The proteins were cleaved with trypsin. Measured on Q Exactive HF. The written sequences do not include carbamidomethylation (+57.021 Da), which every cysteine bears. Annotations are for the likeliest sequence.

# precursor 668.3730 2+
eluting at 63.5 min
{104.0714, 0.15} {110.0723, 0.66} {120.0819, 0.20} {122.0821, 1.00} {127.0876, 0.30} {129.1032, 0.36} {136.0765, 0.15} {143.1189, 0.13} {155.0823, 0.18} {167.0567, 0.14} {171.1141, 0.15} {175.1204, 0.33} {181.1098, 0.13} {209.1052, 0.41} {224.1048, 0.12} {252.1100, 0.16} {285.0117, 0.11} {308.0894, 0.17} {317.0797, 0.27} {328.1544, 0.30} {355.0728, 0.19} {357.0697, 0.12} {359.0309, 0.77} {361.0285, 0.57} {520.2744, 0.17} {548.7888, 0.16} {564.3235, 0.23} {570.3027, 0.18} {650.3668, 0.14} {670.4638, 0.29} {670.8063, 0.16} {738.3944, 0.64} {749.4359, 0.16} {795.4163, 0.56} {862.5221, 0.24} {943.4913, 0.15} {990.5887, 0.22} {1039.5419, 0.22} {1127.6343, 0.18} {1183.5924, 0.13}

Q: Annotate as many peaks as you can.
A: 110.0723: immonium H, 136.0765: immonium Y, 175.1204: y1, 181.1098: a2, 209.1052: b2, 328.1544: b3-18, 564.3235: y10^2+, 650.3668: y6, 749.4359: y7, 862.5221: y8, 990.5887: y9, 1127.6343: y10

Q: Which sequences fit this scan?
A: HAHQLVAAYGLR
Match confidence: 0.99

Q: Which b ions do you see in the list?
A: b2.

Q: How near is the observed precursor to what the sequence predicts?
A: Theoretical m/z = 668.3677, thus error = +8.0 ppm.

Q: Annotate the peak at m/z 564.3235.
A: At m/z 564.3235 the ion is y10^2+, which denotes the last 10 residues (HQLVAAYGLR), charge 2+.